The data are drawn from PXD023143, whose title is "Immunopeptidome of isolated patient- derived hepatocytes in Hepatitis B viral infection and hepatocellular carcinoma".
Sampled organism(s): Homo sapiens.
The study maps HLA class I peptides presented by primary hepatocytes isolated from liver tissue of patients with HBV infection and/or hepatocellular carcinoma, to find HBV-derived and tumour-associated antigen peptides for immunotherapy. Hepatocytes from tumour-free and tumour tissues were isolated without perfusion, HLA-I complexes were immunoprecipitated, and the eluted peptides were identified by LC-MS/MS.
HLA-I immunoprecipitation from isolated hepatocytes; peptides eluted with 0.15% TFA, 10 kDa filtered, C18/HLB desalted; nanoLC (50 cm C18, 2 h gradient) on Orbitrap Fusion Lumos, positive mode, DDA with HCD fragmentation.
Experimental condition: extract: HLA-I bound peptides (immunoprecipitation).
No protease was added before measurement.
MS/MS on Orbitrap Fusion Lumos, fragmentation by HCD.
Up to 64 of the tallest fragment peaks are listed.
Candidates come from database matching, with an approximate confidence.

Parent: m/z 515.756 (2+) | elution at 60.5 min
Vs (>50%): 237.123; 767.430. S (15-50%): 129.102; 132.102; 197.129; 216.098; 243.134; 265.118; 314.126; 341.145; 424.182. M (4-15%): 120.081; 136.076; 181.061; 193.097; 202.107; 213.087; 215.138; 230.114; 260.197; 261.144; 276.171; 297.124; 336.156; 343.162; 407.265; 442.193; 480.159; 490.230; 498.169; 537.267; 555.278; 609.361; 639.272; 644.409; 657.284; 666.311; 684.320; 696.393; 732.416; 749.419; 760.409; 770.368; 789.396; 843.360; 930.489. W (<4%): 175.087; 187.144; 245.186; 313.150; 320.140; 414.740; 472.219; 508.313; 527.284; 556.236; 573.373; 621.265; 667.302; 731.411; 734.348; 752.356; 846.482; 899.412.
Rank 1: SQPDQTLEI, secure, 99%
Modified residues: none
Bond coverage: 6 of 8
Source protein: S-adenosylmethionine decarboxylase proenzyme (AMD1, P17707)
Location: 171-179
Species: Homo sapiens
Residues the ladder does not order: S1-Q2, D4-Q5
Matched peaks: y1 at 132.10, y2 at 261.14, b2 at 216.10, b3 at 313.15, b5 at 556.24, b6 at 657.28, b7 at 770.37, b8 at 899.41, y2-H2O at 243.13, b6-H2O at 639.27, b7-H2O at 752.36, int(QPD) at 341.15, int(PDQT) at 442.19, int(PDQTL) at 555.28, int(PDQTLE) at 684.32
Another precursor seems to contribute: TYASTTFKL [z=2] - y2 at 260.20, b2 at 265.12, b3 at 336.16, y3 at 407.27, y4 at 508.31, y5 at 609.36, y6 at 696.39, y7 at 767.43, y8 at 930.49